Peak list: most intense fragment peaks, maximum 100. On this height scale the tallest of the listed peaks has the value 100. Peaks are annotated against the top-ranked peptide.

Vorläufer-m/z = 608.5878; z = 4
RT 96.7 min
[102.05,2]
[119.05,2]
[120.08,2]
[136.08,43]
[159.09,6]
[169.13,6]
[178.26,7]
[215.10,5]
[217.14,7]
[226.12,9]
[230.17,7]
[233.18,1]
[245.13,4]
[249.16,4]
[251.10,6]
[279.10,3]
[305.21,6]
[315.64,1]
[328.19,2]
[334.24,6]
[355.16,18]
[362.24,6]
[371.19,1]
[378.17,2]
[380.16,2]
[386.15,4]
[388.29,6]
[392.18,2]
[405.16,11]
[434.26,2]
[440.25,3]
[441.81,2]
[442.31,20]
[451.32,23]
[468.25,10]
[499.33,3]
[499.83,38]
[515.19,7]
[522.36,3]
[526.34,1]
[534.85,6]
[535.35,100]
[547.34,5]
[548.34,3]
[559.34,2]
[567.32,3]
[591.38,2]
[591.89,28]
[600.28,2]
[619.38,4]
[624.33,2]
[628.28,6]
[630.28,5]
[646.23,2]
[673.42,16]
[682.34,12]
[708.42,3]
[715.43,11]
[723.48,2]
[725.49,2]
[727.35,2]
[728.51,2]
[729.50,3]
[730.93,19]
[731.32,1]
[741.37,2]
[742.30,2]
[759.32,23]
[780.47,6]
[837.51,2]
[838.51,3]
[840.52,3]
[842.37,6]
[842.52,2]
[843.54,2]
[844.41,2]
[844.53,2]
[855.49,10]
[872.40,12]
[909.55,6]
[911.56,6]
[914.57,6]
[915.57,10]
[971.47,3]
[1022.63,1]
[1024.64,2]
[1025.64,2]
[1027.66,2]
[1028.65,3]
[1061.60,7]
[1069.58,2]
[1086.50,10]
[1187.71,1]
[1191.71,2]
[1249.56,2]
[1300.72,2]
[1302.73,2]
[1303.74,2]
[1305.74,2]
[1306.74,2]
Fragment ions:
mz,ion
102.05,immonium E
136.08,immonium Y
215.10,internal VD
217.14,a2+
226.12,internal PQ
245.13,b2+
251.10,internal DY-CO
279.10,internal DY
305.21,cleaved tag
328.19,internal IVD
355.16,internal PQE
371.19,internal QEI
378.17,internal VDY
386.15,internal C[Carbamidomethyl]PQ
392.18,internal DYI
405.16,b3+
442.31,y2++
451.32,y1+
468.25,internal PQEI
499.83,y3++
515.19,internal C[Carbamidomethyl]PQE
526.34,y4-H2O++
535.35,y4++
548.34,internal DK[TMTpro]
567.32,internal PQEIV
591.89,y5++
619.38,internal ADK[TMTpro]
630.28,b5+
673.42,y6++
682.34,internal PQEIVD
730.93,y7++
731.32,a6+
742.30,b6-NH3+
759.32,b6+
780.47,y8++
844.41,a7+
872.40,b7+
971.47,b8+
1086.50,b9+
1249.56,b10+
Shortlist: {"LMC[Carbamidomethyl]PQEIVDYIADK[TMTpro]K[TMTpro]": "confident"}
Mods: carbamidomethylation on C3, a TMTpro tag on K14 and a TMTpro tag on K15
Precursor mass error: +3.0 ppm
Backbone bonds with an ion: 12 of 14
Precursor neutral mass: 2430.322 Da
Order not shown by the fragments: L1-M2, P4-Q5

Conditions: Sample origin: Mus musculus. Recorded for this sample: material: heart. The sample was digested using trypsin. The spectra come from Orbitrap Fusion Lumos, and fragmentation was by HCD.